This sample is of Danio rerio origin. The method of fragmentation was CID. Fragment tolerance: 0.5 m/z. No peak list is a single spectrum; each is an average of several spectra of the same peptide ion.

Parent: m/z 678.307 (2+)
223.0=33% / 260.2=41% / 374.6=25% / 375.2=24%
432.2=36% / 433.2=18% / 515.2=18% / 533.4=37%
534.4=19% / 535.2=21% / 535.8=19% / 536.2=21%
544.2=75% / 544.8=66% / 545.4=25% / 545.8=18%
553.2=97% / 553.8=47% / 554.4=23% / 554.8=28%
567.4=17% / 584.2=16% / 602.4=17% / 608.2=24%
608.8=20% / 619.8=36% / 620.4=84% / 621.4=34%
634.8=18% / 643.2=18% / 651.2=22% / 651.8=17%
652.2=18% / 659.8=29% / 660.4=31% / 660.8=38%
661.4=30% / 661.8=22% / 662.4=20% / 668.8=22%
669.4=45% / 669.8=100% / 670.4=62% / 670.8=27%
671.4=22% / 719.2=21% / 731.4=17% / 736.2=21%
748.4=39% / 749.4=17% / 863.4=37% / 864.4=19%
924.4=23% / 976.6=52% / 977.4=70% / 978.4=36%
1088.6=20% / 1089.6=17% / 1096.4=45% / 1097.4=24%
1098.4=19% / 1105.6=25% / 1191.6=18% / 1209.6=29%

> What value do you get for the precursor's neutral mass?
Result 1354.599 Da; calc: (m/z − 1.00728) × 2.

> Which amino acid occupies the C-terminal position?
Lysine [K].

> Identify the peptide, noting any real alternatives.
SYQNDQSTGDIK
How sure: very high, 99%
Competing matches: none found

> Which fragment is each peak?
a2+ 223.0, y2+ 260.2, y7++ 374.6, y3+ 375.2, y4+ 432.2, y5+ 533.4, y10++ 553.2, b5+ 608.2, y6+ 620.4, y6+ M+1 621.4, y11++ 634.8, precursor-H2O++ 669.4, b6-NH3+ 719.2, y7-NH3+ 731.4, b6+ 736.2, y7+ 748.4, y7+ M+1 749.4, y8+ 863.4, y8+ M+1 864.4, b8+ 924.4, y9+ 977.4, y9+ M+1 978.4, b10+ 1096.4, b10+ M+1 1097.4, y10+ 1105.6, b11+ 1209.6